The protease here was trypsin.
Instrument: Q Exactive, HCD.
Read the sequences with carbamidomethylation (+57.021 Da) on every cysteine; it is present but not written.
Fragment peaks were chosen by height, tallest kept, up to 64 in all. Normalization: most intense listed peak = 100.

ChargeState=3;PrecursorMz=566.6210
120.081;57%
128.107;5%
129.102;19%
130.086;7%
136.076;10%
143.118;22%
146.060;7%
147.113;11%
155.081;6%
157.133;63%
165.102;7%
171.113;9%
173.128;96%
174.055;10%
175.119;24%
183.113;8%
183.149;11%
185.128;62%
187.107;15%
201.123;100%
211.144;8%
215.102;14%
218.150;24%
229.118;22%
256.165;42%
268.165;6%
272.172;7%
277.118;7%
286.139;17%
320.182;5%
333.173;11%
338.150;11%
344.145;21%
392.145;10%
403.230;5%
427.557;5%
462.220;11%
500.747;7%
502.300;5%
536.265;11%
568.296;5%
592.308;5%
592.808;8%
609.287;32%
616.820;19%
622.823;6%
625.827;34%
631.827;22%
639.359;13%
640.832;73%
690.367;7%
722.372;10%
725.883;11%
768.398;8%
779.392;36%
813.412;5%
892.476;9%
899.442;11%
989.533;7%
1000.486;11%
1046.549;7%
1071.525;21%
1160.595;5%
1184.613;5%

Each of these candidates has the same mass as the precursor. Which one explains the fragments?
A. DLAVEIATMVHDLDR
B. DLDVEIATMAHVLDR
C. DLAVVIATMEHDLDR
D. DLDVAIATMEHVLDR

Answer: D

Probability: 0.99
Annotation: y1 (175.12) | a2 (201.12) | b2 (229.12) | AIA internal (256.17) | DVA internal (286.14) | y5 2+ (320.18) | b3 (344.15) | y3 (403.23) | y8 2+ (500.75) | y4 (502.30) | y9 2+ (536.27) | y10 2+ (592.81) | y5 (639.36) | y6 (768.40) | y7 (899.44) | y8 (1000.49) | y9 (1071.53) | y10 (1184.61)